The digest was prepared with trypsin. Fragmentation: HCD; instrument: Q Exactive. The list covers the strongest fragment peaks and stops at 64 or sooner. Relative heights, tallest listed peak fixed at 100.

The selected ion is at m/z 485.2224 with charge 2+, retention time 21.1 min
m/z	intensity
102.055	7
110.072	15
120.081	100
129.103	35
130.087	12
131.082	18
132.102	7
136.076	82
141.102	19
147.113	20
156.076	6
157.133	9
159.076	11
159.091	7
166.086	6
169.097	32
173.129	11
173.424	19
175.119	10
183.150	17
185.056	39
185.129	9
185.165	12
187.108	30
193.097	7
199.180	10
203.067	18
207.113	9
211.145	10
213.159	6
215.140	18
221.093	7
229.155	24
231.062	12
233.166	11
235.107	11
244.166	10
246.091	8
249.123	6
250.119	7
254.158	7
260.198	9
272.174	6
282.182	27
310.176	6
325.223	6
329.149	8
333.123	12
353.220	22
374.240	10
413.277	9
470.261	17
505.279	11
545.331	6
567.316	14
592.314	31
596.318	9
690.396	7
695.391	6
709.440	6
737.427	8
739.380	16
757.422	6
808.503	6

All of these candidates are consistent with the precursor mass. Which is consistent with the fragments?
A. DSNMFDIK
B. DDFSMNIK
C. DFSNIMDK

Answer: B (DDFSMNIK). For the b and y ions, the match counts are 3 for A, 7 for B and 1 for C.

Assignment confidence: confident
Annotation: 120.081 = immonium F, 129.103 = y(1)-H2O, 130.087 = y(1)-NH3, 147.113 = y(1), 203.067 = a(2), 231.062 = b(2), 260.198 = y(2), 333.123 = internal SMN, 374.240 = y(3), 505.279 = y(4), 592.314 = y(5), 739.380 = y(6)